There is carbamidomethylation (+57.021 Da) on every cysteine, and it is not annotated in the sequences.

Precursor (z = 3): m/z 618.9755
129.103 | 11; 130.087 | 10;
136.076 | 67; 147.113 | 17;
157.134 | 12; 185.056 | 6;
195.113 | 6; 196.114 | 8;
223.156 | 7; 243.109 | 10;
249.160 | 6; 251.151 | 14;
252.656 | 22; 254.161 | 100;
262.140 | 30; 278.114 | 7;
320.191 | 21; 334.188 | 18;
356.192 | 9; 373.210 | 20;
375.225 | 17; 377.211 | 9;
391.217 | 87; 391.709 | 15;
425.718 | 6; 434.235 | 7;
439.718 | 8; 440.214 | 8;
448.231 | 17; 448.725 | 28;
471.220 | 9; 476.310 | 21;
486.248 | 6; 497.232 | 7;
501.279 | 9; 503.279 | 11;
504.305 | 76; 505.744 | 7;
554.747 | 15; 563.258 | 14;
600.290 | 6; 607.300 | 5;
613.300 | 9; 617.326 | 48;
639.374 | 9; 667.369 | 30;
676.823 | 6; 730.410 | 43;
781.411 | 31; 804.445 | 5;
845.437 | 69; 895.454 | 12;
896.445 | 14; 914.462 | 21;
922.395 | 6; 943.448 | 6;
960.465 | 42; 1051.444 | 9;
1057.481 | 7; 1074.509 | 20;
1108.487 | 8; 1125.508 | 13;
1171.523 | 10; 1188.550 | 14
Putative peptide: RPHLYNNN[Deamidated]DINQLDK
ID confidence: 0.70
Competing matches: RPHLYNN[Deamidated]NDINQLDK - 0.30
The site of the modification is ambiguous.
From protein: 4-hydroxyphenylacetate 3-monooxygenase, oxygenase component (hpaB, A0A6L9JNE8)
Protein positions: 503-517
Species: Photorhabdus laumondii
Measured neutral mass: 1853.905 Da
Peak annotations (best match): 129.10 [y1-H2O]; 130.09 [y1-NH3]; 136.08 [immonium Y]; 147.11 [y1]; 196.11 [b3(2+)]; 223.16 [internal-HL-CO]; 243.11 [internal-NQ]; 251.15 [internal-HL]; 252.66 [b4(2+)]; 254.16 [b2]; 262.14 [y2]; 278.11 [internal-YN]; 334.19 [b5(2+)]; 356.19 [internal-INQ]; 373.21 [b3-H2O]; 375.23 [y3]; 391.22 [b3]; 439.72 [b7-NH3(2+)]; 440.21 [b7-NH3(2+) 13C]; 448.23 [b7(2+)]; 471.22 [internal-DINQ]; 476.31 [a4]; 497.23 [b8-NH3(2+)]; 503.28 [y4]; 504.31 [b4]; 505.74 [b8(2+)]; 554.75 [b9-NH3(2+)]; 563.26 [b9(2+)]; 613.30 [p-NH3(3+)]; 617.33 [y5]; 639.37 [a5]; 667.37 [b5]; 676.82 [b11(2+)]; 730.41 [y6]; 781.41 [b6]; 845.44 [y7]; 895.45 [b7]; 960.47 [y8]; 1057.48 [y9-NH3]; 1074.51 [y9]; 1108.49 [b9-NH3]; 1125.51 [b9]; 1171.52 [y10-NH3]; 1188.55 [y10]

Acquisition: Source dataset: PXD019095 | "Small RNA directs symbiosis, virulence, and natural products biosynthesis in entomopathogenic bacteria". Origin (species): Photorhabdus laumondii. The study examines how the Hfq-dependent small RNA ArcZ controls specialized metabolite production in entomopathogenic bacteria by base-pairing with the mRNA of the repressor HexA. Label-free proteomics of bacterial cell pellets was used alongside transcriptomics to describe the regulon. Digestion enzyme: trypsin. MS/MS acquired on Q Exactive.